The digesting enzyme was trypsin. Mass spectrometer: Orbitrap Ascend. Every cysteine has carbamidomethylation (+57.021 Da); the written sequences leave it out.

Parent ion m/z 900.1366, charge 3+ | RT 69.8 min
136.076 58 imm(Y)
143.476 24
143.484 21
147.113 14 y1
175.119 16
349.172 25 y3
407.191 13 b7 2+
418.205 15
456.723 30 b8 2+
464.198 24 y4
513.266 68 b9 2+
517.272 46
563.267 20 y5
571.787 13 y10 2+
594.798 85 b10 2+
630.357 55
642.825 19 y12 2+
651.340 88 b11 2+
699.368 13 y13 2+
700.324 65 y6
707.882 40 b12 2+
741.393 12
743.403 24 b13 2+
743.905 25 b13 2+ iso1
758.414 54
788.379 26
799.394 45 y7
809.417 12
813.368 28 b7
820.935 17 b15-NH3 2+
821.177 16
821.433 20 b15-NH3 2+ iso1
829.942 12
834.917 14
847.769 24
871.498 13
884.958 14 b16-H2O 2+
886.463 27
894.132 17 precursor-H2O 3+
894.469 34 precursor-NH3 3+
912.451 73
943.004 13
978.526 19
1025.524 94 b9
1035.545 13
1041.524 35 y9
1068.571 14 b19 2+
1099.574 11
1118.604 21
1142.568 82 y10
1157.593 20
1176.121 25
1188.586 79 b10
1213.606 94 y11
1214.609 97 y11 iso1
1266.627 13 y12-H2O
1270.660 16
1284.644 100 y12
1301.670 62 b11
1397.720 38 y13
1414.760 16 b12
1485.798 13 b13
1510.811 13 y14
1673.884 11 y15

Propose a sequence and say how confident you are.
DRPSVEEVIYLLAATELVHVDSDK
Confidence: secure, 99%

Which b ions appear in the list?
b7, b8, b9, b10, b11, b12, b13 and b19.

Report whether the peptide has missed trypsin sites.
The peptide contains none.